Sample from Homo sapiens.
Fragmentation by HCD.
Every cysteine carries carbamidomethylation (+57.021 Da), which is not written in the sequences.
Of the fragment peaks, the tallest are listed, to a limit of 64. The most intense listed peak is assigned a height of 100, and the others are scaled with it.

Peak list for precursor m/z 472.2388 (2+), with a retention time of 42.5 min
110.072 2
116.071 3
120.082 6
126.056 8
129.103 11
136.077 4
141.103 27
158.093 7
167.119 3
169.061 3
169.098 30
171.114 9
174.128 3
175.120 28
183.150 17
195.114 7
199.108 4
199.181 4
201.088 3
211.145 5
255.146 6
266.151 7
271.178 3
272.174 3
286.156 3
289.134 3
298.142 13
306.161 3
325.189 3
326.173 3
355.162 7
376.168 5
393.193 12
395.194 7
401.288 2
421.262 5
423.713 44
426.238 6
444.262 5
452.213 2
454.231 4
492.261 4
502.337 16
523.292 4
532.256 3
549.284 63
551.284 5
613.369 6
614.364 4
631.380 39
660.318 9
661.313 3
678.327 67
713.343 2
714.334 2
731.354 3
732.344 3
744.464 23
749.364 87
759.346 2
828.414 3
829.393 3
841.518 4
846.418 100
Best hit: PPAEGVSMR
How sure: 99%
PTMs: none
Calculated monoisotopic mass: 942.4593 Da
Precursor error: +4.0 ppm
Explained intensity: 72%
Bond coverage: 8 of 8
From protein: Transmembrane protease serine 11B (TMPRSS11B, Q86T26)
Order taken from the database: none
Peak assignments:
175.12	y1
306.16	y2
393.19	y3
492.26	y4
549.28	y5
678.33	y6
749.36	y7
846.42	y8
423.71	y8(2+)
195.11	b2
266.15	b3
395.19	b4
452.21	b5
551.28	b6
158.09	y1-17
289.13	y2-17
376.17	y3-17
532.26	y5-17
660.32	y6-18
731.35	y7-18
732.34	y7-17
828.41	y8-18
829.39	y8-17
167.12	a2
523.29	a6
141.10	int(PA-28)
169.10	int(PA)
201.09	int(AE)
298.14	int(PAE)
355.16	int(PAEG)
454.23	int(PAEGV)